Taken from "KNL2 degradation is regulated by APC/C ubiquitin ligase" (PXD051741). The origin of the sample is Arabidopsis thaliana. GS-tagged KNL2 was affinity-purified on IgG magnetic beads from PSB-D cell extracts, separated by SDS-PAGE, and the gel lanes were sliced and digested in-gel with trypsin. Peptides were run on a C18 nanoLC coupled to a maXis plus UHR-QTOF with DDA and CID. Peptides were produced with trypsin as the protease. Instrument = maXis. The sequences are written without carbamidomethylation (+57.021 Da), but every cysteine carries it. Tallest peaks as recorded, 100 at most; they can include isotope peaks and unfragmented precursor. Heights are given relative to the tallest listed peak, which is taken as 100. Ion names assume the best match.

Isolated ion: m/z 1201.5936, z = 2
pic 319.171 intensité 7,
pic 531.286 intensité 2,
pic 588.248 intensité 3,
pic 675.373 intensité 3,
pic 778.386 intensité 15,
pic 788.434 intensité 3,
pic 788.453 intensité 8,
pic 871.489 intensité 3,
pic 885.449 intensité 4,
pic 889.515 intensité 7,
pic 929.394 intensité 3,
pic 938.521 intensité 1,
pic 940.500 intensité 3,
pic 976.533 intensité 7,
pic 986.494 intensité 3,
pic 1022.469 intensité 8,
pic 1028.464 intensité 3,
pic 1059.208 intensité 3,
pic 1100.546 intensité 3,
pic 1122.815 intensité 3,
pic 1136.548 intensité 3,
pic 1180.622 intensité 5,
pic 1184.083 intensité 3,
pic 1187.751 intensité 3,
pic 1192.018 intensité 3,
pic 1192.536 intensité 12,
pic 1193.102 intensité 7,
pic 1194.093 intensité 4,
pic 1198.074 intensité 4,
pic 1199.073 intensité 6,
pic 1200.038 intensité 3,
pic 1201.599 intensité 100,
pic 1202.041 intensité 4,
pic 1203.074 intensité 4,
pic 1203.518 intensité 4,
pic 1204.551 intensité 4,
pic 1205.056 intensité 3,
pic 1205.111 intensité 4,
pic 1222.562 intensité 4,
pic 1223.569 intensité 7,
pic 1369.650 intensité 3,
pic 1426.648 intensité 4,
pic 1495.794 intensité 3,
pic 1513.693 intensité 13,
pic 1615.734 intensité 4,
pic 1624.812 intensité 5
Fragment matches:
* 319.171 = y3 +GSR
* 778.386 = y7
* 1022.469 = y9 +DE
* 1222.562 = y11 +SL
* 1369.650 = y12 +F
* 1426.648 = y13 +G
* 1513.693 = y14 +S
* 675.373 = b6
* 788.453 = b7 +L
* 889.515 = b8 +T
* 976.533 = b9 +S
* 1180.622 = b11 +GF
* 1495.794 = b14 +SLD
* 1624.812 = b15 +E
* 1204.551 = y11-H2O
* 1136.548 = y21-NH3^2
* 871.489 = b8-H2O
* 1193.102 = parent-NH3^2
* 1201.599 = parent^2
Best hit: LFETALLTSGFSLDEPNTFGSR
Confidence: 0.90
Chemical formula: C108H164N26O36; Calculated monoisotopic mass: 2401.1802 Da; Bonds covered: 10 of 21; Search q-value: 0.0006; Peptide ends: one end was not made by the enzyme